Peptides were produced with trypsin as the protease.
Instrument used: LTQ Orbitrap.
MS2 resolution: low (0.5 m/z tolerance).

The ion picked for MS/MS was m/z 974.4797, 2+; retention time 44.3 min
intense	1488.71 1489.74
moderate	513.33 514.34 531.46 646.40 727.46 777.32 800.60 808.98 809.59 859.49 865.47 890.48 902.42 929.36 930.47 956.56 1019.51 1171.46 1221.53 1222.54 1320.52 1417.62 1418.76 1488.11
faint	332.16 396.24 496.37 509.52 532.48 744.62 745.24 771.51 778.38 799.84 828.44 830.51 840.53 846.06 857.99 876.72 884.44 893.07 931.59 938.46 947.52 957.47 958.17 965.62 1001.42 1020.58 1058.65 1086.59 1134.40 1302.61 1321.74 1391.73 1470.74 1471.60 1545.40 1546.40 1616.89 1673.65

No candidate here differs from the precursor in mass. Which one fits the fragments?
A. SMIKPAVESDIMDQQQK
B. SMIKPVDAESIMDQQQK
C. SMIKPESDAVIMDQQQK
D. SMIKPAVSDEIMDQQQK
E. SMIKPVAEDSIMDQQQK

D (SMIKPAVSDEIMDQQQK). Matched b and y ions: 21 for A, 19 for B, 18 for C, 23 for D and 20 for E.

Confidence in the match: 99%
Peaks accounted for: {"1488.71": "y13", "1489.74": "y13 isotope", "1417.62": "b13", "1221.53": "y10", "808.98": "y14(2+)", "1019.51": "y8", "531.46": "y4", "929.36": "b9", "1418.76": "b13 isotope", "777.32": "y6", "514.34": "y4-NH3", "1222.54": "y10 isotope", "727.46": "b7", "930.47": "b9 isotope", "513.33": "y4-H2O", "1320.52": "y11", "890.48": "y7", "646.40": "y5", "865.47": "y15(2+)", "1471.60": "y13-NH3", "965.62": "p-H2O(2+)", "1391.73": "y12", "1134.40": "y9", "1020.58": "y8 isotope", "1058.65": "b10", "1001.42": "y8-H2O", "1470.74": "y13-H2O", "1673.65": "b15", "332.16": "b3", "778.38": "y6 isotope", "532.48": "y4 isotope"}